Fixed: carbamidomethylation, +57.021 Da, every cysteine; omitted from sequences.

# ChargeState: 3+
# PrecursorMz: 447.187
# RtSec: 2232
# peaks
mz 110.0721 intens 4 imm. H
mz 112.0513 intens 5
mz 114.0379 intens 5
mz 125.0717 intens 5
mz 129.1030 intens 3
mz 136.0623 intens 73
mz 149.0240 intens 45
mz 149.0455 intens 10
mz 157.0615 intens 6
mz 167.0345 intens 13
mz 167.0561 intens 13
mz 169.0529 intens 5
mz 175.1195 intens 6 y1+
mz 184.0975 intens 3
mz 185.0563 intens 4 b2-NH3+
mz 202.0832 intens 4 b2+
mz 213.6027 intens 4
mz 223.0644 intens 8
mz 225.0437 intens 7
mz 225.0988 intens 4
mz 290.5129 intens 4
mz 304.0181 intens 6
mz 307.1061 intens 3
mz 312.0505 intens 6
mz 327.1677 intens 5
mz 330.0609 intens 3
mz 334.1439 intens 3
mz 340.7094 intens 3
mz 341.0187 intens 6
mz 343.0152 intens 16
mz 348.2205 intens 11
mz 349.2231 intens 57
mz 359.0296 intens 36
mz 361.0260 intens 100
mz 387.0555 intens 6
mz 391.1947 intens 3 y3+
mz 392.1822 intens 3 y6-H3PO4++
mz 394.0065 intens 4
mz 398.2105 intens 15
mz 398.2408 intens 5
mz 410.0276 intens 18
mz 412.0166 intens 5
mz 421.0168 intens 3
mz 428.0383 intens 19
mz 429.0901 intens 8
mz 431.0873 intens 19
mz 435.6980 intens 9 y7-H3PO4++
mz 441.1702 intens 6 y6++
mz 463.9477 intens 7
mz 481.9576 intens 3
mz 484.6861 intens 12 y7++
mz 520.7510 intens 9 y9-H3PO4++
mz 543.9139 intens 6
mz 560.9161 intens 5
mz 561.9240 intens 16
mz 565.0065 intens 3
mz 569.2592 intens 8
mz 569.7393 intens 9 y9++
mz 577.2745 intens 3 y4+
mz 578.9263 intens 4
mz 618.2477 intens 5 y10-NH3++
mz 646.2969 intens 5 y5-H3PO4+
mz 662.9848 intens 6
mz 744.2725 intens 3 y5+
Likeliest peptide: SNGLSHS(+79.97)WSER (probable, 90%)
Theoretical neutral mass: 1338.5354 Da; Backbone bonds with an ion: 7 of 10; Protein match: Disintegrin and metalloproteinase domain-containing protein 22 (ADAM22, Q9P0K1); Taxon: Homo sapiens

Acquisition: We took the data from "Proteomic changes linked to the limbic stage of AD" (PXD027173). Sample origin: Homo sapiens. Conditions of this sample: material: brain tissue, perirhinal cortex; clinical group: Alzheimer's disease (Braak stage III-IV); extract: Fe(III)-IMAC phosphopeptide enrichment. Protein cleavage by trypsin. The fragmentation method was HCD, and the measurements were made on Q Exactive HF.